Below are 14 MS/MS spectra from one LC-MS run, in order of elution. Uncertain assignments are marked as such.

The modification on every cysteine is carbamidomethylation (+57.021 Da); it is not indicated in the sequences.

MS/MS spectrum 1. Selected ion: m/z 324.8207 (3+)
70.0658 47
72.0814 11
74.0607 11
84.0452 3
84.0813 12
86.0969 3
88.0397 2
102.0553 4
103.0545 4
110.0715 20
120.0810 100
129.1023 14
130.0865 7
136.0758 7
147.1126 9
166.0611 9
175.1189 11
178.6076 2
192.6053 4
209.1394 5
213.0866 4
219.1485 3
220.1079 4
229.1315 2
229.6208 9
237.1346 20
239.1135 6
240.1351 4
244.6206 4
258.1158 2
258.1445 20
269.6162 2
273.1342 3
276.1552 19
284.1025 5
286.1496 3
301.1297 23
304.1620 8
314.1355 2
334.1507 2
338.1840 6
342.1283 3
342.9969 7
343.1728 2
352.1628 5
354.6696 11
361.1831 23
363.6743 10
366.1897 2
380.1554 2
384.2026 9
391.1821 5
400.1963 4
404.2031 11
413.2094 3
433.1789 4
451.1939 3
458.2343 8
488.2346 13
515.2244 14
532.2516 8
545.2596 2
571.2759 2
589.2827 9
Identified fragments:
y1	175.1189
y2	304.1620
y3	361.1831
y4	458.2343
y4++	229.6208
b2	301.1297
b3	400.1963
b4	515.2244
b4++	258.1158
y2-H2O	286.1496
y3-H2O	343.1728
a2	273.1342
int HVD	352.1628
Imm-P	70.0658
Imm-V	72.0814
Imm-E-H2O	84.0452
Imm-D	88.0397
Imm-E	102.0553
Imm-H	110.0715
Imm-Y	136.0758
Candidate sequences:
1) YHVDPGER - 90%
Mass error: -6.0 ppm; Share of listed intensity explained: 35%; Cleavages seen: 6 of 7; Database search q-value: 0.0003; Order not shown by the fragments: Y1-H2
Probably co-isolated: FVHTPDEK, charge 3, m/z 324.83; its peaks: y1 147.1126, y2 276.1552, b3 384.2026, y3 391.1821, y4 488.2346, y5 589.2827

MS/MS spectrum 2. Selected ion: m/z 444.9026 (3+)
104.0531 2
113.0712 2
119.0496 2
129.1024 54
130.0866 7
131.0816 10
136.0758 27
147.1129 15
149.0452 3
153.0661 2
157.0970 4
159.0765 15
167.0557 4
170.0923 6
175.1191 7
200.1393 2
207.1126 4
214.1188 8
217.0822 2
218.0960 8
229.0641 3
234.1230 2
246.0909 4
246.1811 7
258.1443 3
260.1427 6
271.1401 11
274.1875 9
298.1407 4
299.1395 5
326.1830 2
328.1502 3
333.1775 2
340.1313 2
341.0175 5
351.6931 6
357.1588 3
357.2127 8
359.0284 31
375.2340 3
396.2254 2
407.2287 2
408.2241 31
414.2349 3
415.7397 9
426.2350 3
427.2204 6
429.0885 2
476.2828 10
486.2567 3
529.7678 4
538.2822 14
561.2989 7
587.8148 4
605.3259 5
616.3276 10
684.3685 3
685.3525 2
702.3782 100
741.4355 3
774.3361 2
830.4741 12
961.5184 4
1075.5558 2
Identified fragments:
y1	175.1191
y2	274.1875
y3	375.2340
y4	476.2828
y5	605.3259
y6	702.3782
y6++	351.6931
y7	830.4741
y7++	415.7397
y8	961.5184
y9	1075.5558
y9++	538.2822
y10++	587.8148
y11++	616.3276
b2	159.0765
b3	258.1443
y6-H2O	684.3685
y6-NH3	685.3525
y7-NH3++	407.2287
y9-NH3++	529.7678
a2	131.0816
int GV-CO	129.1024
int GV	157.0970
int VN	214.1188
int NM-CO	218.0960
int NM	246.0909
int MK	260.1427
int GVN	271.1401
int PET	328.1502
Imm-M	104.0531
Candidate sequences:
1) TGVNMKPETTVR - 99%
Mass error: -0.6 ppm; Share of listed intensity explained: 61%; Cleavages seen: 11 of 11; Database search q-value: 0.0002; Order not shown by the fragments: none

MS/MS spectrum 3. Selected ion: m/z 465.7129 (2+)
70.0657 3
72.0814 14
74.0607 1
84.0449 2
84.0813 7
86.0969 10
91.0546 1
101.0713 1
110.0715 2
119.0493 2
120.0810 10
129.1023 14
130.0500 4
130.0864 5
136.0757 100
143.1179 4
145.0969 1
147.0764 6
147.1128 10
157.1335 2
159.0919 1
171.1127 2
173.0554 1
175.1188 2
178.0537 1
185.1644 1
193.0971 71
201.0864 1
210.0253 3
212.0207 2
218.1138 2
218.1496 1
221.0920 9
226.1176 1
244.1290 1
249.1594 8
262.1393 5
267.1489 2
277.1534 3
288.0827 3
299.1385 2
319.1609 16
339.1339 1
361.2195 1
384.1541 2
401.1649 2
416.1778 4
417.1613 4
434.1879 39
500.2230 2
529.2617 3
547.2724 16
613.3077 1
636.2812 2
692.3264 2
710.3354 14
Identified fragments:
y1	147.1128
y6	636.2812
y1-H2O	129.1023
y1-NH3	130.0864
a2	267.1489
Imm-T	74.0607
Imm-E-H2O	84.0449
Imm-K-NH3	84.0813
Imm-F	120.0810
Candidate sequences:
1) FFDESGTK - 90%
Mass error: -1.9 ppm; Share of listed intensity explained: 12%; Cleavages seen: 2 of 7; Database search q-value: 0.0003; Order not shown by the fragments: D3-T7

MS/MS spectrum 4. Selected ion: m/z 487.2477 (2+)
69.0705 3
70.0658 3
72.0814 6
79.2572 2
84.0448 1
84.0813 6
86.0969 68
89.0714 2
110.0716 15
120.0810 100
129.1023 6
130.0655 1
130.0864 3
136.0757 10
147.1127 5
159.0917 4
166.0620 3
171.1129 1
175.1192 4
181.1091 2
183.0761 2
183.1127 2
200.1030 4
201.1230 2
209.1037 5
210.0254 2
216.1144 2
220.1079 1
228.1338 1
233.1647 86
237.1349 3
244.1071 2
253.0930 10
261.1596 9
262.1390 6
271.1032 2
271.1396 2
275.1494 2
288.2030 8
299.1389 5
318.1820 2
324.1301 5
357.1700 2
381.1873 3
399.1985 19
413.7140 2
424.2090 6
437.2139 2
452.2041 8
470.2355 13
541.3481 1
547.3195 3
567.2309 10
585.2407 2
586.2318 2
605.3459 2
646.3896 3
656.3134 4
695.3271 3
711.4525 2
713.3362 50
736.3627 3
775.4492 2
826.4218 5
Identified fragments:
y1	147.1127
y2	262.1390
y3	399.1985
y4	470.2355
y5	656.3134
y6	713.3362
y6++	357.1700
y7	826.4218
y7++	413.7140
b2	261.1596
b3	318.1820
y1-H2O	129.1023
y1-NH3	130.0864
y3-H2O	381.1873
y6-H2O	695.3271
a2	233.1647
int IG	171.1129
int AH-CO	181.1091
int AH	209.1037
int GW-CO	216.1144
int GW	244.1071
int HD	253.0930
int AHD	324.1301
int GWAH	452.2041
Imm-K-NH3	84.0813
Imm-L/I	86.0969
Imm-H	110.0716
Imm-F	120.0810
Imm-W	159.0917
Candidate sequences:
1) FIGWAHDK - 99%
Mass error: -0.9 ppm; Share of listed intensity explained: 81%; Cleavages seen: 7 of 7; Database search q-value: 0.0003; Order not shown by the fragments: none

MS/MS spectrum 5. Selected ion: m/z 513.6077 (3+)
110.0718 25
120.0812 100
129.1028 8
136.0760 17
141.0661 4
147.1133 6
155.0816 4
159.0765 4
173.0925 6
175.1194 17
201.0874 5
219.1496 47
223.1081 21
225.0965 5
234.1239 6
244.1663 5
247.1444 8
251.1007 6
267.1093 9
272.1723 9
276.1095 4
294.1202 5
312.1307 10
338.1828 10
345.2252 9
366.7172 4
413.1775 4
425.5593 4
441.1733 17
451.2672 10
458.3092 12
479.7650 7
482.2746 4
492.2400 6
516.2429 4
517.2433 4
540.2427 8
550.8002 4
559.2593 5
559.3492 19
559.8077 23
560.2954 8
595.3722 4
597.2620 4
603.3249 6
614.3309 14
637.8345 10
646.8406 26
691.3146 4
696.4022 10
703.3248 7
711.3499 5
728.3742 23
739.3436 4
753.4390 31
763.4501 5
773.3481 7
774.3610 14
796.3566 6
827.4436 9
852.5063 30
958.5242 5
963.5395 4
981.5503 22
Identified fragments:
y1	175.1194
y3	345.2252
y4	458.3092
y7	753.4390
y8	852.5063
y9	981.5503
y10++	559.8077
y11++	603.3249
y12++	646.8406
b2	247.1444
y9-H2O	963.5395
y9-H2O++	482.2746
y10-H2O++	550.8002
y12-H2O++	637.8345
a2	219.1496
int SH	225.0965
int HE	267.1093
int SSH-H2O	294.1202
int SSH	312.1307
int SSHE	441.1733
Imm-H	110.0718
Imm-F	120.0812
Candidate sequences:
1) FVSSHEVGHTLGLR - 99%
Mass error: +0.7 ppm; Share of listed intensity explained: 57%; Cleavages seen: 9 of 13; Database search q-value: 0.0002; Order not shown by the fragments: F1-V2, G8-T10, G12-L13

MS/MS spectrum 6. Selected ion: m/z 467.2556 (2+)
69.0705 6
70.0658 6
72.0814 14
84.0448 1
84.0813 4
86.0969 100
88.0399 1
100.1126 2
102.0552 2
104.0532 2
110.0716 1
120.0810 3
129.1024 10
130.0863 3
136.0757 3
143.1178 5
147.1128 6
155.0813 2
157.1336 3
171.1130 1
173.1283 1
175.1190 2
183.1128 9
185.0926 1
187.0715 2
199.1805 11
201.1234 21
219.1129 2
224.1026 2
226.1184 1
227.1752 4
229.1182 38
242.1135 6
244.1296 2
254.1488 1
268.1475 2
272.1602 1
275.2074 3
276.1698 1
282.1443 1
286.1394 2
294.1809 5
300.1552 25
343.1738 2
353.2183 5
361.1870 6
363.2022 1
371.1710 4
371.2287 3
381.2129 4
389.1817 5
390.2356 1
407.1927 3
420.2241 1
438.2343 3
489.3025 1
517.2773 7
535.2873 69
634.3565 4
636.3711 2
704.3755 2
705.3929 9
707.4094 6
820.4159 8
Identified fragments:
y1	147.1128
y2	294.1809
y3	381.2129
y4	438.2343
y5	535.2873
y5++	268.1475
y6	634.3565
y7	705.3929
y8	820.4159
b2	229.1182
b3	300.1552
y1-H2O	129.1024
y1-NH3	130.0863
y2-H2O	276.1698
y3-H2O	363.2022
y4-H2O	420.2241
y5-H2O	517.2773
b3-H2O	282.1443
a2	201.1234
a3	272.1602
int AV-CO	143.1178
int PG	155.0813
int AV	171.1130
int DA	187.0715
int PGS-H2O	224.1026
int PGS	242.1135
int VPG	254.1488
int DAV	286.1394
int PGSF	389.1817
Imm-P	70.0658
Imm-V	72.0814
Imm-K-NH3	84.0813
Imm-L/I	86.0969
Imm-D	88.0399
Imm-F	120.0810
Candidate sequences:
1) IDAVPGSFK - 99%
Mass error: -0.1 ppm; Share of listed intensity explained: 81%; Cleavages seen: 8 of 8; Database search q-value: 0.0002; Order not shown by the fragments: none
Probably co-isolated: LLAFVDKK, charge 2, m/z 467.29; its peaks: b2 227.1752, y2 275.2074, y3 390.2356, y4 489.3025, y5 636.3711, y6 707.4094

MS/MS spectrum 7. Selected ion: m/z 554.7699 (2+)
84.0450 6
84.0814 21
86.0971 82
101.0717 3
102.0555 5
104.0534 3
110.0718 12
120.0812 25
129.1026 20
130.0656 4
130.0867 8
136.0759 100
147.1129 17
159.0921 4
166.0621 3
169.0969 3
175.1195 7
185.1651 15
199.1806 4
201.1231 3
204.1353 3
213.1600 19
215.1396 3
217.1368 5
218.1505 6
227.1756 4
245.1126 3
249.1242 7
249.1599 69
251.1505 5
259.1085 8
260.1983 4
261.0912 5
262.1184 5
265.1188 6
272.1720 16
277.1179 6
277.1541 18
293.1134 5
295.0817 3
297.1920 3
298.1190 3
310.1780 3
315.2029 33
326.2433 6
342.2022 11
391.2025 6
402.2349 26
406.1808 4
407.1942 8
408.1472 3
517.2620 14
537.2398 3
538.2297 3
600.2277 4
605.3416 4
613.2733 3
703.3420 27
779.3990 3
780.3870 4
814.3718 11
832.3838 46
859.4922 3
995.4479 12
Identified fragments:
y1	147.1129
y2	218.1505
y3	315.2029
y4	402.2349
y5	517.2620
y6	703.3420
y7	832.3838
y8	995.4479
b2	277.1541
y1-H2O	129.1026
y1-NH3	130.0867
y2-NH3	201.1231
y3-H2O	297.1920
y7-H2O	814.3718
a2	249.1599
int PA	169.0969
int YE-CO	265.1188
int YE	293.1134
Imm-E-H2O	84.0450
Imm-K-NH3	84.0814
Imm-L/I	86.0971
Imm-E	102.0555
Imm-Y	136.0759
Imm-W	159.0921
Candidate sequences:
1) LYEWDSPAK - 99%
Mass error: +1.4 ppm; Share of listed intensity explained: 69%; Cleavages seen: 8 of 8; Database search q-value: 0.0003; Order not shown by the fragments: none

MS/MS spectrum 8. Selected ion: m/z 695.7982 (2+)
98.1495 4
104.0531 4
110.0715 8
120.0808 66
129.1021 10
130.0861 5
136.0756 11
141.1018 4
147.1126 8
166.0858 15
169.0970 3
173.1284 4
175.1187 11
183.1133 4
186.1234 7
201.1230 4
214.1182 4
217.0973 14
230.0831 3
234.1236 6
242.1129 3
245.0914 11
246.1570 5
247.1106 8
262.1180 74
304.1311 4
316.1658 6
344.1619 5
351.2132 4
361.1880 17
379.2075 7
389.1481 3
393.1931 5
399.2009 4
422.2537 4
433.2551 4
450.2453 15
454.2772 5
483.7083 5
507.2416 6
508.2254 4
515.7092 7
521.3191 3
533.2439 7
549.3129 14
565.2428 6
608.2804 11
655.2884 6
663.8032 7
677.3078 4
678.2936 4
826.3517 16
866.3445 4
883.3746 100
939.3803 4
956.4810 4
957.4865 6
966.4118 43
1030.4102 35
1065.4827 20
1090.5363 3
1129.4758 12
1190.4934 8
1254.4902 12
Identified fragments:
y1	175.1187
y3	393.1931
y5	608.2804
y7	826.3517
y8	883.3746
y9	1030.4102
y9++	515.7092
y10	1129.4758
b2	262.1180
b3	361.1880
b4	508.2254
b5	565.2428
y6-H2O	677.3078
y9-CH4SO	966.4118
y9-CH4SO++	483.7083
y10-CH4SO	1065.4827
b2-NH3	245.0914
b3-NH3	344.1619
b8-H2O	866.3445
a2	234.1236
parent-CH4SO++	663.8032
int NV-CO	186.1234
int NV	214.1182
int VM[Oxidation]	247.1106
int VM[Oxidation]G	304.1311
Imm-M	104.0531
Imm-F	120.0808
Candidate sequences:
1) FNVM[Oxidation]GMSTNSMR - 99%
Mass error: -1.5 ppm; Share of listed intensity explained: 68%; Cleavages seen: 7 of 11; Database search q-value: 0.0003; Order not shown by the fragments: F1-N2, M6-S7, T8-N9, S10-M11

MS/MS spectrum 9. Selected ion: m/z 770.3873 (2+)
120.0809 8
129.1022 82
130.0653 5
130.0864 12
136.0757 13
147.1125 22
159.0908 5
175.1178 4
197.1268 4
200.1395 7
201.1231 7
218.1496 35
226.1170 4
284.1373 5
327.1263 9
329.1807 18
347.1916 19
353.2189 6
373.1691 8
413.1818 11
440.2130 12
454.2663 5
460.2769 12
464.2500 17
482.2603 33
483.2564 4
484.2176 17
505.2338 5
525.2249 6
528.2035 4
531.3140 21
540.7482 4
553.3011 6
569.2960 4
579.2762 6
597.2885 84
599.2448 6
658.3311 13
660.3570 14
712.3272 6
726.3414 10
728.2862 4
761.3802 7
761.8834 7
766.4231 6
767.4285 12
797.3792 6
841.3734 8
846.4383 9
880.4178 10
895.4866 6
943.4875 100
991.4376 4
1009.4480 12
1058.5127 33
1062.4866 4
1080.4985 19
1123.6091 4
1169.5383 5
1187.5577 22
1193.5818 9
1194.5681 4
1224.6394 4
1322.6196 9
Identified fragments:
y1	147.1125
y2	218.1496
y3	347.1916
y4	460.2769
y5	531.3140
y6	660.3570
y7	846.4383
y8	943.4875
y9	1058.5127
y10	1187.5577
y11++	658.3311
b3	353.2189
b4	482.2603
b5	597.2885
b7	880.4178
b8++	505.2338
b9	1080.4985
b9++	540.7482
b10	1193.5818
b11	1322.6196
y1-H2O	129.1022
y1-NH3	130.0864
y2-H2O	200.1395
y2-NH3	201.1231
y3-H2O	329.1807
y10-H2O	1169.5383
b4-H2O	464.2500
b5-H2O	579.2762
b9-H2O	1062.4866
a2	197.1268
a4	454.2663
a5	569.2960
parent-H2O++	761.3802
int PW	284.1373
int KED	373.1691
int PWE	413.1818
int PWEA	484.2176
int PWEAIE	726.3414
Imm-W	159.0908
parent-H2O++ iso1	761.8834
Candidate sequences:
1) [Gln->pyro-Glu]-QLKEDPWEAIEAK - 99%
Mass error: -1.1 ppm; Share of listed intensity explained: 82%; Cleavages seen: 11 of 12; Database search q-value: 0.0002; Order not shown by the fragments: Q1-L2

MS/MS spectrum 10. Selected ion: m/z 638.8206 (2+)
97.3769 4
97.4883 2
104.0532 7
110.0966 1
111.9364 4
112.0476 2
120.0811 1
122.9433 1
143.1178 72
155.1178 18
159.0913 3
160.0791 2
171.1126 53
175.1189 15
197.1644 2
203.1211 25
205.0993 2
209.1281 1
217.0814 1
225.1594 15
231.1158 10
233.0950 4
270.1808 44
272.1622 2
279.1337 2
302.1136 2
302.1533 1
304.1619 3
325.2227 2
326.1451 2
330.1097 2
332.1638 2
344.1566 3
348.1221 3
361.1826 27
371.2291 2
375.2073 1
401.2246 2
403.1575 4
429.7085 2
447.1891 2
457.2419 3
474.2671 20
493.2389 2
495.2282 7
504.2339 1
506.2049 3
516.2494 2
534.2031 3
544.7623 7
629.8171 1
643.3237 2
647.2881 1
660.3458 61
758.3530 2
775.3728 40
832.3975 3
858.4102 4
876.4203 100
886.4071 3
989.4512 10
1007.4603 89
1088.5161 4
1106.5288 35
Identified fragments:
y1	175.1189
y2	304.1619
y3	361.1826
y4	474.2671
y5	660.3458
y6	775.3728
y7	876.4203
y8	1007.4603
y8++	504.2339
y9	1106.5288
b2	171.1126
b3	270.1808
b4	401.2246
y3-NH3	344.1566
y4-NH3	457.2419
y5-NH3	643.3237
y6-NH3	758.3530
y7-H2O	858.4102
y7-H2O++	429.7085
y8-H2O	989.4512
y8-H2O++	495.2282
y9-H2O	1088.5161
y9-H2O++	544.7623
a2	143.1178
parent-H2O++	629.8171
int VM-CO	203.1211
int MT-CO	205.0993
int TD	217.0814
int VM	231.1158
int MT	233.0950
int DW	302.1136
int MTD-H2O	330.1097
int VMT	332.1638
int MTD	348.1221
int TDW	403.1575
int VMTD	447.1891
int MTDW	534.2031
Imm-M	104.0532
Imm-W	159.0913
Candidate sequences:
1) GIVMTDWIGER - 99%
Mass error: -1.2 ppm; Share of listed intensity explained: 90%; Cleavages seen: 9 of 10; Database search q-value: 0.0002; Order not shown by the fragments: G1-I2

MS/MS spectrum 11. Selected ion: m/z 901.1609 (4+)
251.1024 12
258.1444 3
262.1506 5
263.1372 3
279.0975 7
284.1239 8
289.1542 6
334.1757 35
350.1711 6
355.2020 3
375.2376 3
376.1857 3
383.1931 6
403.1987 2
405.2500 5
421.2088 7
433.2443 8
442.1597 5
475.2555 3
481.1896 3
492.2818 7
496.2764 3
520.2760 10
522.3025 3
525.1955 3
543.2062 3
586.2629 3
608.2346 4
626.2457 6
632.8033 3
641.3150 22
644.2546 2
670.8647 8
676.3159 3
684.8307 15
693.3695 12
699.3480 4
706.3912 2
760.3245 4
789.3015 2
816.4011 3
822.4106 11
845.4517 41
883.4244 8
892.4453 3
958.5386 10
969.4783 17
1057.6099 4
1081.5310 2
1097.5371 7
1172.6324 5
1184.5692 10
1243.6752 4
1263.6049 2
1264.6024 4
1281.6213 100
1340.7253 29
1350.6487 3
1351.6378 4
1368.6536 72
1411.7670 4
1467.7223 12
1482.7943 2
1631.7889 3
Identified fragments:
y7	845.4517
y8	958.5386
y9	1057.6099
y10	1172.6324
y11	1243.6752
y12	1340.7253
y12++	670.8647
y13	1411.7670
y13++	706.3912
y14	1482.7943
b2	279.0975
b3	442.1597
b4	543.2062
b5	644.2546
y3-H2O	405.2500
b4-H2O	525.1955
b5-H2O	626.2457
b6-H2O	789.3015
a2	251.1024
int PAD	284.1239
int PADV	383.1931
int YAAP	403.1987
int TTYD	481.1896
int PADVI	496.2764
int PTSHY	586.2629
int PTSHYL	699.3480
Candidate sequences:
1) DYYTTYDPESGFNQTSSYAAPADVIPTSHYLK - 90%
Mass error: -1.8 ppm; Share of listed intensity explained: 30%; Cleavages seen: 12 of 31; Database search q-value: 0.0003; Order not shown by the fragments: D1-Y2, Y6-Y18, P26-K32
Probably co-isolated: GIYVSPSQFEGNFISR, charge 2, m/z 900.95; its peaks: y2 262.1506, b3 334.1757, y3 375.2376, b4 433.2443, b5 520.2760, y4 522.3025, y6 693.3695, y7 822.4106, y8 969.4783, y9 1097.5371, y10 1184.5692, y11 1281.6213, y12 1368.6536, y13 1467.7223

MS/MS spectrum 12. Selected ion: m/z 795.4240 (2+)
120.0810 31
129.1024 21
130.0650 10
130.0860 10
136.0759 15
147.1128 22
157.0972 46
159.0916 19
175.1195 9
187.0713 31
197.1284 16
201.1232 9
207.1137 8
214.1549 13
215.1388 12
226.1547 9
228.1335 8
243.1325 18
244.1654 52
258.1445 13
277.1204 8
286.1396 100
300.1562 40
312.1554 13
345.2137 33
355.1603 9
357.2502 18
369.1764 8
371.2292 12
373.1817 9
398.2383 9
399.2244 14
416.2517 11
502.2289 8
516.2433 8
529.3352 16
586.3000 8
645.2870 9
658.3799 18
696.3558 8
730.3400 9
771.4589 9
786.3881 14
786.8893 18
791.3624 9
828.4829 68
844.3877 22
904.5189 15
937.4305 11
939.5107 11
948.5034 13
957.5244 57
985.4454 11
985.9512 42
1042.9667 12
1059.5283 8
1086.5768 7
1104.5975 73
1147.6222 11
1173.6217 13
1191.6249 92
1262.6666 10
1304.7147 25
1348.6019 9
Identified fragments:
y1	147.1128
y2	244.1654
y3	345.2137
y4	416.2517
y5	529.3352
y6	658.3799
y7	771.4589
y8	828.4829
y9	957.5244
y10	1104.5975
y11	1191.6249
y12	1304.7147
b2	157.0972
b3	286.1396
b4	399.2244
y1-NH3	130.0860
y2-H2O	226.1547
y4-H2O	398.2383
y9-H2O	939.5107
y10-H2O	1086.5768
y11-H2O	1173.6217
a2	129.1024
a3	258.1445
a4	371.2292
int GE	187.0713
int LS	201.1232
int EL-CO	215.1388
int EL	243.1325
int FE	277.1204
int GEL	300.1562
Imm-F	120.0810
Candidate sequences:
1) VGELSFEGLELATPK - 99%
Mass error: -0.9 ppm; Share of listed intensity explained: 69%; Cleavages seen: 13 of 14; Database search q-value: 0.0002; Order not shown by the fragments: V1-G2

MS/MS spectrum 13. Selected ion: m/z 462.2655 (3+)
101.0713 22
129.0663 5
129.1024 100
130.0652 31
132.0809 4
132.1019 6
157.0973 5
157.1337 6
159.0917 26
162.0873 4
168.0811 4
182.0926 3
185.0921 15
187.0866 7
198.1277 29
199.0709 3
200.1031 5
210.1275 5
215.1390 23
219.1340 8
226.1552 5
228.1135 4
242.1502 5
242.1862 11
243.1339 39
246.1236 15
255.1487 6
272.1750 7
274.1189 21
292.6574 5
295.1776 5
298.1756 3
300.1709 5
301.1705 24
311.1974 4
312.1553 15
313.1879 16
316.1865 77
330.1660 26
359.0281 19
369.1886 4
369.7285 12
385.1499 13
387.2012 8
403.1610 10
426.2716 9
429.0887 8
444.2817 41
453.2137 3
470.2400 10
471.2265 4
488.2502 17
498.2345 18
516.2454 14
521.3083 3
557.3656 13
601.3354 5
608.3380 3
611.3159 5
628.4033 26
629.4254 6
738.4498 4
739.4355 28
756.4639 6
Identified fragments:
y1	132.1019
y2	219.1340
y3	316.1865
y4	444.2817
y5	557.3656
y6	628.4033
y7	756.4639
b2	243.1339
b3	330.1660
b4	516.2454
y3-H2O	298.1756
y4-H2O	426.2716
y7-H2O	738.4498
y7-NH3	739.4355
y7-H2O++	369.7285
b3-H2O	312.1553
b4-H2O	498.2345
b5-H2O	611.3159
a2	215.1390
a4	488.2502
int PS-CO	157.0973
int PS	185.0921
int QA	200.1031
int KP	226.1552
int LQ	242.1502
int IK	242.1862
int SW-CO	246.1236
int WL-CO	272.1750
int SW	274.1189
int WL	300.1709
int LQA	313.1879
int ESW-H2O	385.1499
int SWL	387.2012
int ESW	403.1610
Imm-Q	101.0713
Imm-W	159.0917
Candidate sequences:
1) IESWLQAIKPSL - 99%
Mass error: -1.1 ppm; Share of listed intensity explained: 65%; Cleavages seen: 10 of 11; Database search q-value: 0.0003; Order not shown by the fragments: I1-E2

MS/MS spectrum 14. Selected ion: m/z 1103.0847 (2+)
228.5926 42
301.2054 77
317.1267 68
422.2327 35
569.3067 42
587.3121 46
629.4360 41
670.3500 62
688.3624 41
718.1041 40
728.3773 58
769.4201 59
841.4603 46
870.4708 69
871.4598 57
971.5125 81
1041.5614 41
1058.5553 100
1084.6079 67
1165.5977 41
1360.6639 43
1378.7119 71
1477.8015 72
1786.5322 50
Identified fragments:
y10	1165.5977
y12	1378.7119
y13	1477.8015
b3	317.1267
b7	728.3773
Candidate sequences:
1) MANIAQVVNVLQSM[Oxidation]ILTDTK - 60%

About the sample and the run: Biological source: Segatella baroniae B14. Sample details: strain: B14; material: cells; medium: M2-B. Digestion: trypsin. The instrument in this experiment was Q Exactive HF; ions were fragmented by HCD.